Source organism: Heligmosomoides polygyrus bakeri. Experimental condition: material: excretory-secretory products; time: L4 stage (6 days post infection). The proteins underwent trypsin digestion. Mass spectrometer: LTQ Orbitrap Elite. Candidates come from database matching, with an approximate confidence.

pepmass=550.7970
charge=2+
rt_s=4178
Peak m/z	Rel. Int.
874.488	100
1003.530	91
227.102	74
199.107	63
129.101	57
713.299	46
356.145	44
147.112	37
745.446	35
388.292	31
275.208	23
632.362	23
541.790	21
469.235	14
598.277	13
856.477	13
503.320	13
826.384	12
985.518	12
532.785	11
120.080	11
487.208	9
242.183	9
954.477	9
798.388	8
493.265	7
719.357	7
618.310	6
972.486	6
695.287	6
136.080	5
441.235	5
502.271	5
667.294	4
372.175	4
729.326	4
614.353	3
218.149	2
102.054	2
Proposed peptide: PEELEDLKK (prob. 99%)
Modified residues: none
Calculated monoisotopic mass: 1099.5761 Da
Precursor error: +3.0 ppm
Backbone bonds with an ion: 8 of 8
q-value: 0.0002
Protein match: F-BAR domain-containing protein (HPBE_LOCUS9834, A0A3P7ZEG5)
Order taken from the database: none
Identified fragments:
102.05: E immonium
129.10: y1-H2O
147.11: y1
199.11: a2
227.10: b2
275.21: y2
356.15: b3
372.18: EEL internal
388.29: y3
493.27: y8-H2O^2+
502.27: y8^2+
503.32: y4
541.79: parent-H2O^2+
598.28: b5
614.35: y5-H2O
632.36: y5
695.29: b6-H2O
713.30: b6
745.45: y6
798.39: a7
826.38: b7
856.48: y7-H2O
874.49: y7
954.48: b8
985.52: y8-H2O
1003.53: y8